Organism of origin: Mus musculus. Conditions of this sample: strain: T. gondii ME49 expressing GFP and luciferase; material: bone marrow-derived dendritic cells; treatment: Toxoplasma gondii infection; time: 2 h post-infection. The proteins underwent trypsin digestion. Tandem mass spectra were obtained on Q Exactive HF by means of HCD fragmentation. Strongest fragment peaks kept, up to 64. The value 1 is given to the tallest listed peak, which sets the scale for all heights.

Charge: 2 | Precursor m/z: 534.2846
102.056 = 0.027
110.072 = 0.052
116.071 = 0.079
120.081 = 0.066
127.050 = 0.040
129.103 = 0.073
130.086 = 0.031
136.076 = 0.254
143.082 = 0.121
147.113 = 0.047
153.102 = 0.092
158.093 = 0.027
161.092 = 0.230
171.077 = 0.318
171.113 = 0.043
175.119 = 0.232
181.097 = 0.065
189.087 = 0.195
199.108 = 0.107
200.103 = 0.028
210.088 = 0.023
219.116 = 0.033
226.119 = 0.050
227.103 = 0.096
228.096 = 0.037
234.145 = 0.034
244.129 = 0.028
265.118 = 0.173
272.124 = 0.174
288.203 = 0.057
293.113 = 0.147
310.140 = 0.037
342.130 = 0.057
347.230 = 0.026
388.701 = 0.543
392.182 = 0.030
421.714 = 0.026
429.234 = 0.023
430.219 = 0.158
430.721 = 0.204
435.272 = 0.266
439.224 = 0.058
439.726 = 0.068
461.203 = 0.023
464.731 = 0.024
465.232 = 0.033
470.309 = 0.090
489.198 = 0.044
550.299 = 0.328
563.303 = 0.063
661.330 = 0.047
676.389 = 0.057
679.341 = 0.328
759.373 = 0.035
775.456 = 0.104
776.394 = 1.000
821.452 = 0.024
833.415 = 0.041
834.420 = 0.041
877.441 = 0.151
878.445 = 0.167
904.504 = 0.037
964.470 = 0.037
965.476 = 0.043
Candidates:
#1 YEVISEISK - 90%
PTMs: none | Elemental formula: C48H78N10O17 | Error: +0.0 ppm | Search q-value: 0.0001 | Source protein: Dedicator of cytokinesis protein 11 (Dock11, A2AF47) | Protein positions: 1712-1720 | Organism: Mus musculus | Measured neutral mass: 1066.555 Da
Marked peaks: y1 at 147.113, y2 at 234.145, y3 at 347.230, y5 at 563.303, y6 at 676.389, y7 at 775.456, y8 at 904.504, b2 at 293.113, b3 at 392.182, b7 at 834.420, y1-H2O at 129.103, y1-NH3 at 130.086, a2 at 265.118, immonium E at 102.056, immonium Y at 136.076
Probable co-eluting peptide: TSTPEDFIR/2 at m/z 533.26, with y1 at 175.119, b2 at 189.087, y2 at 288.203, y3 at 435.272, y4 at 550.299, y5 at 679.341, y6 at 776.394, y7 at 877.441, y8 at 964.470